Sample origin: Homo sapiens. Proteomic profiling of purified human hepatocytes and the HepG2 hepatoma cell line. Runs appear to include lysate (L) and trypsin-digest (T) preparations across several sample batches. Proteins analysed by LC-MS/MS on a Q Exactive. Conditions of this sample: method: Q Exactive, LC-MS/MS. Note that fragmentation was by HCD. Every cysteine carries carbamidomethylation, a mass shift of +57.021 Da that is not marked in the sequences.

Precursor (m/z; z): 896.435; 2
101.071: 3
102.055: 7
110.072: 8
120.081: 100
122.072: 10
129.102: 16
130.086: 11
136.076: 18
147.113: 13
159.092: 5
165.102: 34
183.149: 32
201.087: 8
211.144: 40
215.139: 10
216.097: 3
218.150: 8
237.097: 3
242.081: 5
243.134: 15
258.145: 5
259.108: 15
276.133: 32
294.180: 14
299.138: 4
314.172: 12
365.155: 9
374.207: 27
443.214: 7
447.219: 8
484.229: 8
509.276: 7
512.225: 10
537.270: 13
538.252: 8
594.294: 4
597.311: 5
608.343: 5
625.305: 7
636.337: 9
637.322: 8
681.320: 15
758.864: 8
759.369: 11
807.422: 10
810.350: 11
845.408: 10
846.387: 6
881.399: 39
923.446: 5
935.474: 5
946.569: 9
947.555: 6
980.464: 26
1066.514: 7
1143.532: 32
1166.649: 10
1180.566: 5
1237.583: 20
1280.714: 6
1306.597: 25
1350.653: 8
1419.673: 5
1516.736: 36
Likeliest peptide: FQPLYYVAESFNDAK (near certain, 99%)
PTMs: none | Elemental formula: C85H118N18O25 | Calculated mass: 1790.8516 Da | Share of listed intensity explained: 65% | Backbone bonds with an ion: 12 of 14 | From protein: Phenylalanine-4-hydroxylase (PAH, P00439) | Protein positions: 382-396 | Species: Homo sapiens | Measured neutral mass: 1790.855 Da | Order not shown by the fragments: F1-Q2, N12-D13
Assigned peaks:
y1 147.113
y2 218.150
y4 447.219
y5 594.294
y6 681.320
y7 810.350
y8 881.399
y9 980.464
y10 1143.532
y11 1306.597
y12 1419.673
y13 1516.736
y13²⁺ 758.864
b2 276.133
y1-H2O 129.102
y1-NH3 130.086
b2-NH3 259.108
b10-H2O 1180.566
internal-PL-CO 183.149
internal-AE 201.087
internal-PL 211.144
internal-PLY 374.207
internal-PLYY 537.270
internal-PLYYV 636.337
immonium Q 101.071
immonium E 102.055
immonium F 120.081
immonium Y 136.076
y13²⁺ 13C 759.369